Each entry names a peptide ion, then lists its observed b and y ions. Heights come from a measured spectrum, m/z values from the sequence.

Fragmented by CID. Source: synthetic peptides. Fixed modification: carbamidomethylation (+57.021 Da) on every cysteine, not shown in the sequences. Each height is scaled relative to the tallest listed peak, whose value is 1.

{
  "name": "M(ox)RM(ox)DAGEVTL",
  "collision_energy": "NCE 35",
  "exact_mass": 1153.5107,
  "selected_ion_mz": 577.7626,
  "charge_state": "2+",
  "mz_array": [233.150,304.144,319.125,332.218,347.636,412.157,451.179,461.691,504.245,512.215,518.282,566.206,589.319,637.243,694.265,704.346,823.307,851.382,922.376,1007.483,1023.423],
  "intensity_array": [0.255,0.006,0.001,0.048,0.002,0.030,0.008,0.259,0.007,1.000,0.023,0.016,0.007,0.053,0.020,0.003,0.174,0.003,0.538,0.001,0.020],
  "ann": ["y2","b2","b5++","y3","b6++","b7++","b3","b8++","y9++","b9++","y5","b4","y6","b5","b6","y7","b7","y8","b8","y9","b9"]
}

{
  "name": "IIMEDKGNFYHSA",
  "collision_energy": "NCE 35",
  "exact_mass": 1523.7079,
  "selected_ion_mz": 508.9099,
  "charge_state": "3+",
  "mz_array": [177.087,227.175,239.108,314.146,358.216,365.694,369.664,394.205,398.175,451.226,462.222,477.209,487.258,519.736,524.760,584.257,602.285,606.292,624.278,649.777,674.821,706.319,718.337,730.380,738.321,787.402,795.342,901.445,923.437,1038.464,1048.513,1211.577],
  "intensity_array": [0.001,0.067,0.001,0.003,0.005,0.001,0.001,0.002,0.002,0.003,0.002,0.007,0.005,0.017,0.001,0.057,0.001,0.003,0.007,1.000,0.006,0.069,0.001,0.001,0.001,0.001,0.004,0.001,0.001,0.001,0.001,0.001],
  "ann": ["y2","b2","y4++","y3","b3","b6++","y6++","b7++","y7++","b8++","y8++","y4","b4","y9++","b9++","y10++","b5","b10++","y5","y11++","b11++","y12++","b12++","b6","y6","b7","y7","b8","y8","y9","b9","b10"]
}

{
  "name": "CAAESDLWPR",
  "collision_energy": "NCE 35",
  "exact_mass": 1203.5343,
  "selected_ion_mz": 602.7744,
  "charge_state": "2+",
  "mz_array": [175.119,232.075,272.172,303.112,387.201,432.155,451.722,458.251,519.187,571.335,634.214,686.362,747.298,773.394,902.437,933.377,973.474,1030.430,1044.511],
  "intensity_array": [0.056,0.265,1.000,0.464,0.028,0.324,0.011,0.621,0.124,0.389,0.132,0.311,0.309,0.839,0.647,0.795,0.943,0.041,0.034],
  "ann": ["y1","b2","y2","b3","y6++","b4","y7++","y3","b5","y4","b6","y5","b7","y6","y7","b8","y8","b9","y9"]
}

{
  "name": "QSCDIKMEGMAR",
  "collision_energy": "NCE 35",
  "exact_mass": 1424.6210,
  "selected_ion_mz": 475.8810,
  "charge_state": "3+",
  "mz_array": [175.119,189.102,216.098,217.613,246.156,282.134,347.654,366.671,376.129,377.197,411.702,432.191,434.218,468.244,491.155,496.712,525.223,525.757,563.261,604.240,605.773,649.289,694.301,732.334,822.396,863.375,935.480,1180.479],
  "intensity_array": [0.023,0.009,0.034,0.011,0.030,0.012,0.136,0.023,0.032,0.044,0.680,0.026,0.282,1.000,0.090,0.016,0.011,0.211,0.145,0.037,0.133,0.059,0.107,0.019,0.010,0.004,0.001,0.001],
  "ann": ["y1","y3++","b2","y4++","y2","y5++","y6++","b6++","b3","y3","y7++","b7++","y4","y8++","b4","b8++","b9++","y9++","y5","b5","y10++","y11++","y6","b6","y7","b7","y8","b10"]
}